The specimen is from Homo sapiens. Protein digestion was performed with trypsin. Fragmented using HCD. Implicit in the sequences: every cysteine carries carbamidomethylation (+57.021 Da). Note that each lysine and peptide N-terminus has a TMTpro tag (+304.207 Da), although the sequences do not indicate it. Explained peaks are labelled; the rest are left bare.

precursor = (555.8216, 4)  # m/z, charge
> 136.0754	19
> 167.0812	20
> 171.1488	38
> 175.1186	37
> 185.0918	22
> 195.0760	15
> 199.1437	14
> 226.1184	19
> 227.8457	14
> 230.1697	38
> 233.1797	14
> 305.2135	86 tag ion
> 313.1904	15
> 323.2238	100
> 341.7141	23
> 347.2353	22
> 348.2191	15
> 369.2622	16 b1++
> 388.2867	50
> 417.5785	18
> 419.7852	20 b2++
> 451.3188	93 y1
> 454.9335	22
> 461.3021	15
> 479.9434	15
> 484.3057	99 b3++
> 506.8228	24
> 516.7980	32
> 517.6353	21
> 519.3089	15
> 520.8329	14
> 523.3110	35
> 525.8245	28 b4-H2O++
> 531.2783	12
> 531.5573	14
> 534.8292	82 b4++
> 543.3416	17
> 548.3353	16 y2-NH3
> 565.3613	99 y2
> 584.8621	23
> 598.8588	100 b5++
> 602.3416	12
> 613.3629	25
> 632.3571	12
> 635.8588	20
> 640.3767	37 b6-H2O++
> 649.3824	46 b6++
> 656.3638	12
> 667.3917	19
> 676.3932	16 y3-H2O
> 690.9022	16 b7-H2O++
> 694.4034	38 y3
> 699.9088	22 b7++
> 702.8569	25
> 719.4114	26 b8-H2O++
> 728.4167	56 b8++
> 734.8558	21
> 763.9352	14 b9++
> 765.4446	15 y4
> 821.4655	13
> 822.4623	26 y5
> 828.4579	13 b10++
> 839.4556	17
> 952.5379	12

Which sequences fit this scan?
KTETQTTGAENK
Reliability: confident, 99%
Lower-ranked matches: none

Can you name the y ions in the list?
y1, y2, y3, y4 and y5.

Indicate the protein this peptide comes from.
Kanadaptin (SLC4A1AP, Q9BWU0), residues 534 to 545.

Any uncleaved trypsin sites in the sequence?
1, C-terminal to K1.

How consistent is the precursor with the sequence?
The computed m/z is 555.8218; the error is therefore -0.3 ppm.